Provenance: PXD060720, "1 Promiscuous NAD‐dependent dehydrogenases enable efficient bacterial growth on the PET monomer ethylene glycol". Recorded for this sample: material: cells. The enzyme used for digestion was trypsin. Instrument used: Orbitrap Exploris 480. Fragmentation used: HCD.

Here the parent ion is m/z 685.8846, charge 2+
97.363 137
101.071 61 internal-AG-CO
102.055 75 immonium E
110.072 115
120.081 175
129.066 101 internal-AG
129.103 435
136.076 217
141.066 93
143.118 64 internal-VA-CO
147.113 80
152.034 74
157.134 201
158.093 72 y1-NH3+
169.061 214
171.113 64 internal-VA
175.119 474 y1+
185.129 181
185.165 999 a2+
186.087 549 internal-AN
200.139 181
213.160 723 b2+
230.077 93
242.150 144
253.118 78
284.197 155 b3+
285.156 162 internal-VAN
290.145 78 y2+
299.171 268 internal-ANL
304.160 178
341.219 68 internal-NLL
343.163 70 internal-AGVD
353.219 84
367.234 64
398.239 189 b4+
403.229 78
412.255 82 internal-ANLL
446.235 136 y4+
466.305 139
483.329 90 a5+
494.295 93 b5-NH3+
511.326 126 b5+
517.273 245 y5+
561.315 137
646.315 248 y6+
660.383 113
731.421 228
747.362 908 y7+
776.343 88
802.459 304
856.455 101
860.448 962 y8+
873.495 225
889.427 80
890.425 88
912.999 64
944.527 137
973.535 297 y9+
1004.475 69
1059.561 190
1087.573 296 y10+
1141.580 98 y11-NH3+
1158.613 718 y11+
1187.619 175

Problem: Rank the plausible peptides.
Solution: LVANLLTEAGVDR
ID confidence: 99%

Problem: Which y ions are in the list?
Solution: y1, y2, y4, y5, y6, y7, y8, y9, y10 and y11.

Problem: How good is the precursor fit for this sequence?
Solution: The error is -1.4 ppm relative to the theoretical m/z of 685.8855.

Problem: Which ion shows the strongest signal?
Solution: The peak at m/z 185.165 is a2+: the first 2 residues (LV), charge 1+, minus CO.

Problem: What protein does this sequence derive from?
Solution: Ribose-phosphate pyrophosphokinase (prs, A1B8P5), residues 120 to 132.